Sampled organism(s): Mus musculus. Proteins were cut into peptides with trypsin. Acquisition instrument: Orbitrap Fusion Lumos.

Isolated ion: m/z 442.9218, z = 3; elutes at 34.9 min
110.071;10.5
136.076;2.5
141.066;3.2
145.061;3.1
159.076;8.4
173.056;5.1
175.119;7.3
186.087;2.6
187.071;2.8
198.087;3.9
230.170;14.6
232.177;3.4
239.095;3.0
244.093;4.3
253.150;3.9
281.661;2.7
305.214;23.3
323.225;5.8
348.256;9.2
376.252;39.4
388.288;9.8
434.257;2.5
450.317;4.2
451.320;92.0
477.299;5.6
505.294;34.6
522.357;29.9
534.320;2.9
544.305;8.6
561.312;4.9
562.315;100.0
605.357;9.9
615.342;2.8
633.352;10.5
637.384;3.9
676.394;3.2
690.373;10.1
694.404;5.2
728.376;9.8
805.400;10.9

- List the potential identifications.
  [TMTpro]-AEGAGDAK[TMTpro]
Conf.: 0.99

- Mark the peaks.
  562.32 -> b3 | 451.32 -> y1 | 376.25 -> b1 | 505.29 -> b2 | 522.36 -> y2 | 305.21 -> intact tag | 805.40 -> b6 | 633.35 -> b4 | 690.37 -> b5 | 605.36 -> a4 | 348.26 -> a1 | 544.31 -> b3-H2O | 159.08 -> EG-CO internal | 477.30 -> a2 | 694.40 -> y4 | 173.06 -> GD internal | 244.09 -> AGD internal | 637.38 -> y3 | 676.39 -> y4-H2O | 145.06 -> GD-CO internal | 534.32 -> a3 | 615.34 -> b4-H2O | 187.07 -> EG internal | 186.09 -> GAG internal

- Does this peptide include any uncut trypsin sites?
  Missed sites: 0.

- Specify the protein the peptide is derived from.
  Non-histone chromosomal protein HMG-17 (Hmgn2, P09602), residues 83 to 90.

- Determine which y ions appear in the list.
  y1, y2, y3 and y4.

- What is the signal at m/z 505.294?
  m/z 505.294 is identified as b2, representing the first 2 residues (AE), charge 1+.